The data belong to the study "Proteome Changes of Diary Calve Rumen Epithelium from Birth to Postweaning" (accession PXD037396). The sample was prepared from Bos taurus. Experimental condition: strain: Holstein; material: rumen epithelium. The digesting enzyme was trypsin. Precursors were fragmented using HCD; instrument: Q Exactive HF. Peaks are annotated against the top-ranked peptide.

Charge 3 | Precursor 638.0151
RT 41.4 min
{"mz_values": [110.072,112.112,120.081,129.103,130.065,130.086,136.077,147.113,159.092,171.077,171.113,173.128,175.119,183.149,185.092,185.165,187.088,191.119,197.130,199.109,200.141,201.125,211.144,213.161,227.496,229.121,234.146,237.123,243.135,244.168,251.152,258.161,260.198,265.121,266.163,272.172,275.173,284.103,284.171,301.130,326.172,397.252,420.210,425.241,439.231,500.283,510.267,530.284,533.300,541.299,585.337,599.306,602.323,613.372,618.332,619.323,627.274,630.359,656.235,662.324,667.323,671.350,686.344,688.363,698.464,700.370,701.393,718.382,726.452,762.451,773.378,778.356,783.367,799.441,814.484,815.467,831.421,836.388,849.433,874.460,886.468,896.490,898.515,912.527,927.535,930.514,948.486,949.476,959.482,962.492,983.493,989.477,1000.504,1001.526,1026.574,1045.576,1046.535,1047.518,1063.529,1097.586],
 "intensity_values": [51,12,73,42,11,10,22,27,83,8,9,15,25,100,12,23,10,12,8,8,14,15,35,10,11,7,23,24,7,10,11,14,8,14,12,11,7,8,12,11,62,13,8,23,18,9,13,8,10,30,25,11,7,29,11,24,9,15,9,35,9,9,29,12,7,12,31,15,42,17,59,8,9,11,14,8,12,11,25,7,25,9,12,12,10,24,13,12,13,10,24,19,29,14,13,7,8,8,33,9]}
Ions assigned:
110.07 → H immonium
129.10 → y1-H2O
130.09 → y1-NH3
147.11 → y1
159.09 → W immonium
260.20 → y2
397.25 → y3
500.28 → b5
599.31 → y5
613.37 → b6
686.34 → y6
726.45 → b7
773.38 → y7
874.46 → b16-H2O^2+
886.47 → y8
912.53 → b8
983.49 → y9-NH3
1000.50 → y9
1026.57 → b9
Proposed peptides:
#1 KNVTGILWNLSSSDHLK, probability 99%
Calculated monoisotopic mass: 1911.0214 Da
Share of listed intensity explained: 28%
Bonds covered: 11 of 16
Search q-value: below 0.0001
Source protein: Plakophilin-3 (PKP3, Q08DQ0)
Residues: 418-434
Measured neutral mass: 1911.023 Da